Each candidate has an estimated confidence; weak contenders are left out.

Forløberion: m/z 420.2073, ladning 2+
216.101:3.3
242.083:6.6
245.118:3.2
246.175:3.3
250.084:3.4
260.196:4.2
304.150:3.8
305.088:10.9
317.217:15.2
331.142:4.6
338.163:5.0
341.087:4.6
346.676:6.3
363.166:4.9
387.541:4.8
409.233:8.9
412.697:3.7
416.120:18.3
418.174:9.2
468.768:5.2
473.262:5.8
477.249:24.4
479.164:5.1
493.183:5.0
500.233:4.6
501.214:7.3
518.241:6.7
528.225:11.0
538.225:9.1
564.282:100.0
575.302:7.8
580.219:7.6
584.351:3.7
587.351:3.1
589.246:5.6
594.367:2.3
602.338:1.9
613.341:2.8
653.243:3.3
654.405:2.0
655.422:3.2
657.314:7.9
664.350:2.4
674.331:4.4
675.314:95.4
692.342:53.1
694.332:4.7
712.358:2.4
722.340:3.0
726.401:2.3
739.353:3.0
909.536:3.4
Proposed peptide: FQSC(cam)GIK (confidence 99%)
PTMs: carbamidomethylation on C4
Calculated monoisotopic mass: 838.4007 Da
Error: -0.8 ppm
Share of listed intensity explained: 63%
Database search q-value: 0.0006
Protein match: Hepatocyte growth factor-like protein (MST1, P26927)
Location: 178-184
Taxon: Homo sapiens
Peak labels: 564.282 y5+ | 675.314 y6-NH3+ | 692.342 y6+ | 477.249 y4+ | 317.217 y3+ | 418.174 SC(cam)GI internal | 580.219 b5+ | 346.676 y6++ | 338.163 y6-NH3++ | 363.166 b3+ | 331.142 C(cam)GI internal | 674.331 y6-H2O+ | 260.196 y2+

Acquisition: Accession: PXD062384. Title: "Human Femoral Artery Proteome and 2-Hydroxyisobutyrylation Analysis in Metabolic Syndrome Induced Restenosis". The sample comes from Homo sapiens. The enzyme used for digestion was trypsin. Instrument: timsTOF Pro. Note that fragments of known charge are reported as if singly charged.